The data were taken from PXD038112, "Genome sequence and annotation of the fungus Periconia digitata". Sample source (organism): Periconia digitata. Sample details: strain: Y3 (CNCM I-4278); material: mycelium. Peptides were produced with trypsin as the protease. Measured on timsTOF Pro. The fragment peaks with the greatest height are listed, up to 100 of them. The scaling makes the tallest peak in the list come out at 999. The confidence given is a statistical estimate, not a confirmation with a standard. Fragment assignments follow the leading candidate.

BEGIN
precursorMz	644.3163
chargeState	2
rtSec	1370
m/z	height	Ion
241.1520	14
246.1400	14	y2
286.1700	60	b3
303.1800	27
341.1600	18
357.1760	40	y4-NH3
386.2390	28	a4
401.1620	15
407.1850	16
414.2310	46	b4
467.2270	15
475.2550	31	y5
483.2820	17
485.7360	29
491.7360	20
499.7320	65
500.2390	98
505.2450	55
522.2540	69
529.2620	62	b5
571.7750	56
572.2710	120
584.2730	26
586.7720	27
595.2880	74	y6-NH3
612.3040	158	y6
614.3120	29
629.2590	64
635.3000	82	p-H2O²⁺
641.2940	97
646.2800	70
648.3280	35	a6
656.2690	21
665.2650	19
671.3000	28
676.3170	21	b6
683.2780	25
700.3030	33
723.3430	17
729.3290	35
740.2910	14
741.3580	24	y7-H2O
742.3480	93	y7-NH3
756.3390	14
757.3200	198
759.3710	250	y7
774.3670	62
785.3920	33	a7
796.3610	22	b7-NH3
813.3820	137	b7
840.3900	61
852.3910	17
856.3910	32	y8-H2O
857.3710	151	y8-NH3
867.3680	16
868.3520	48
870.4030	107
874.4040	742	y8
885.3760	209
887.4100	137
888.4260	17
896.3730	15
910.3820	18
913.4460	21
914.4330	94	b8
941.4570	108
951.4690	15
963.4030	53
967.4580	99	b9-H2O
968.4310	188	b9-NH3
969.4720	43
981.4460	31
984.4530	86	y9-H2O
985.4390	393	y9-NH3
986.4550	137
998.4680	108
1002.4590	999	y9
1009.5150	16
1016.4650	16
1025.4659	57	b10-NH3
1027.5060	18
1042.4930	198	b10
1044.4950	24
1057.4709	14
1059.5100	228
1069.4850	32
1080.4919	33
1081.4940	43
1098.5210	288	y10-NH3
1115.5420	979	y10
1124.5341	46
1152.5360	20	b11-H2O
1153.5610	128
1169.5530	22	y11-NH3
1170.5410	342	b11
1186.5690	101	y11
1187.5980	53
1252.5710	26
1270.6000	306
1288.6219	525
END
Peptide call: TALQDFHTAGQV [0.99]
Modified residues: none
Monoisotopic mass: 1286.6255 Da
Error: -5.8 ppm
Matched intensity: 60%
Bonds covered: 10 of 11
From protein: Fructose-bisphosphate aldolase (PDIGIT_LOCUS13135, A0A9W4UQG6)
Location: 349-360
Protein's organism: Periconia digitata